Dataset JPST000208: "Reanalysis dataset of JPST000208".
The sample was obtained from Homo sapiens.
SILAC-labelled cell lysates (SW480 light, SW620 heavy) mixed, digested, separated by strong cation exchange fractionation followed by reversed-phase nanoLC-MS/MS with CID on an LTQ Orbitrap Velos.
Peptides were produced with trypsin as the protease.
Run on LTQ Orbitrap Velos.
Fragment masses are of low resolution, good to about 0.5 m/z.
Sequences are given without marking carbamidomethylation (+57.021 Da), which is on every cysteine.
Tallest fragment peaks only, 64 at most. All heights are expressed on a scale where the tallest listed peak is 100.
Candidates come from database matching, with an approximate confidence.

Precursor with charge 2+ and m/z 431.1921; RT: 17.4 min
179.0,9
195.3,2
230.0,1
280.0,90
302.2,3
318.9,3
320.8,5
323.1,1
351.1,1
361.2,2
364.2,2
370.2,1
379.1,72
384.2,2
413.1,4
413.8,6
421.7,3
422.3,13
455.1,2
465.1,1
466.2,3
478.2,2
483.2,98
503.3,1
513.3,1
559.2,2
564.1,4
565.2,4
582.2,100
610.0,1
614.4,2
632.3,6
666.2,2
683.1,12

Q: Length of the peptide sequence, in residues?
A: 8 residues.

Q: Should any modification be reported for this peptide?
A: No, nothing to report.

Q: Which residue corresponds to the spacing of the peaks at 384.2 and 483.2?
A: The spacing comes out at 99.0. That corresponds to valine (V), residue mass 99.1.

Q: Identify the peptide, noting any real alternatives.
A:
- DNPGVVTC (prob. 99%)

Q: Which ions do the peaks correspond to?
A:
- b6, 582.2
- b5, 483.2
- y2, 280.0
- y3, 379.1
- p-H2O++, 422.3
- b7, 683.1
- y1, 179.0
- y6, 632.3
- b5-NH3, 466.2
- b4, 384.2
- y6-H2O, 614.4
- y4, 478.2

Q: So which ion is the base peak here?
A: The peak at m/z 582.2 is b6: the first 6 residues (DNPGVV), charge 1+.